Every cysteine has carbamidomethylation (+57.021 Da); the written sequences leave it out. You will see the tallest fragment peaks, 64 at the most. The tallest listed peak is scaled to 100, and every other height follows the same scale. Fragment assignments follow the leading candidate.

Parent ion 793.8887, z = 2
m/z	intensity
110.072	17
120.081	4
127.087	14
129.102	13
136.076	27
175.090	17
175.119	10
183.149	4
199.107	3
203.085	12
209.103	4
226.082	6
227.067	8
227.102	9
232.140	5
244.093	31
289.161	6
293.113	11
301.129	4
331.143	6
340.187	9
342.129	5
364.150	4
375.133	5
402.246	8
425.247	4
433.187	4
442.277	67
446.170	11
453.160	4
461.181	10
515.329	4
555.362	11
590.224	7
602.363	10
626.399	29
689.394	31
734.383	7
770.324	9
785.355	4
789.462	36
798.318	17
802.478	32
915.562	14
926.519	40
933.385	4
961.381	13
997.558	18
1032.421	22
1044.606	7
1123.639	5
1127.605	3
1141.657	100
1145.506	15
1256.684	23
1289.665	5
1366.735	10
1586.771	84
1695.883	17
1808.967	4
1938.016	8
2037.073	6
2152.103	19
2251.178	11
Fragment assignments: 175.119 = y1 | 232.140 = y2 | 442.277 = y4 | 555.362 = y5 | 626.399 = y6 | 789.462 = y7 | 926.519 = y8 | 997.558 = y9 | 1289.665 = y11 | 461.181 = b3 | 590.224 = b4 | 798.318 = b6 | 961.381 = b7 | 1032.421 = b8 | 1145.506 = b9 | 425.247 = y4-NH3 | 433.187 = a3 | 770.324 = a6 | 933.385 = a7 | 1586.771 = precursor | 364.150 = internal YEA | 110.072 = imm H | 136.076 = imm Y
Candidate: (pyro)-QWYEAHYAIPIGR
Confidence in the match: 99%
Formula: C76H103N19O19
Error: -3.1 ppm
Explained intensity: 47%
Cleavages seen: 10 of 12
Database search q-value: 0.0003
Protein's organism: Nematostella vectensis
Neutral mass: 1585.763 Da
Residues the ladder does not order: Q1-W2, P10-I11

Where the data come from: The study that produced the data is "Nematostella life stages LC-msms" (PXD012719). Derived from Nematostella vectensis. Proteins were digested with trypsin. Which instrument? Q Exactive. Peaks come from MaxQuant's processed lists, in which most multiply charged fragments are given as 1+.